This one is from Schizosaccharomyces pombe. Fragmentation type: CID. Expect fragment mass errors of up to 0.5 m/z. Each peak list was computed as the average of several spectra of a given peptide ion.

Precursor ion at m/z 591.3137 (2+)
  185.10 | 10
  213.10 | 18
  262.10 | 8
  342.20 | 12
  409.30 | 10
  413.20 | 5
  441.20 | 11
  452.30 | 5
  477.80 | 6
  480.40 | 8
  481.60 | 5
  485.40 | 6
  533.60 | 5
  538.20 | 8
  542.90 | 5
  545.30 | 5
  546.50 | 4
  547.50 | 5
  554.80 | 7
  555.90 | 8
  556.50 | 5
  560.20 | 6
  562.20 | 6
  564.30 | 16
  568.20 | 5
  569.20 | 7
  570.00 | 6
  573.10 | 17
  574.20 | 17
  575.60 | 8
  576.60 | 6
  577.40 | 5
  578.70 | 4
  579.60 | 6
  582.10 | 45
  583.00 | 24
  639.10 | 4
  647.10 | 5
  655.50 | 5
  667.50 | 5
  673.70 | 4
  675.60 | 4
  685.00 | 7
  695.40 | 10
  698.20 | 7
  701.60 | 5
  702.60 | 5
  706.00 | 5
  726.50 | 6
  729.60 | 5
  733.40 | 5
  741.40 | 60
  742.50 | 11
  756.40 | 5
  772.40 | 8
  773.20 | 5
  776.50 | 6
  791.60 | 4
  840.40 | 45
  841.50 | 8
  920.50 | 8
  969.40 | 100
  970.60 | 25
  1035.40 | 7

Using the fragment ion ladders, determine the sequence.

The precursor is at m/z 591.3137, its charge is 2+, and its neutral mass is 1180.613 Da.

From a start of water plus a proton (19.018), the y ions read from the C-terminal end:
y2 262.10: +243.08 = a gap (could be D + K/Q, or E + N, or G + W, or R + S, in either order)
y3 409.30: +147.20 = F
y4 480.40: +71.10 = A
y6 741.40: +261.00 = a gap (could be F + N, or M(+15.99) + N, in either order)
y7 840.40: +99.00 = V
y8 969.40: +129.00 = E
Intact peptide (MH+) less the final y ion: 212.22 = a gap (could be D + P, or L/I + V, in either order)

In the b series, reading runs from the N-terminus and begins at a proton (1.007):
b2 213.10: +212.09 = a gap (could be D + P, or L/I + V, in either order)
b3 342.20: +129.10 = E
b4 441.20: +99.00 = V
b ion 920.50: +479.30 = residues left unassigned
b ion 1035.40: +114.90 = D
Remaining mass between the last b ion and MH+ - H2O: 128.21 = K/Q

The steps fix (212.09 Da)EV(261.00 Da)AFD(K/Q), where a mass stands for residues that they leave open.

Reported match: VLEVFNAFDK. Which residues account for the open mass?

212.09 = VL (calculated 212.152)
261.00 = FN (calculated 261.111)
The peptide's calculated mass is 1180.613 Da.

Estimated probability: 0.99
Assignments:
m/z 185.10: a2
m/z 213.10: b2
m/z 262.10: y2
m/z 342.20: b3
m/z 409.30: y3
m/z 413.20: a4
m/z 441.20: b4
m/z 480.40: y4
m/z 582.10: parent-H2O++
m/z 741.40: y6
m/z 742.50: y6 isotope
m/z 756.40: b7-NH3
m/z 840.40: y7
m/z 841.50: y7 isotope
m/z 920.50: b8
m/z 969.40: y8
m/z 970.60: y8 isotope
m/z 1035.40: b9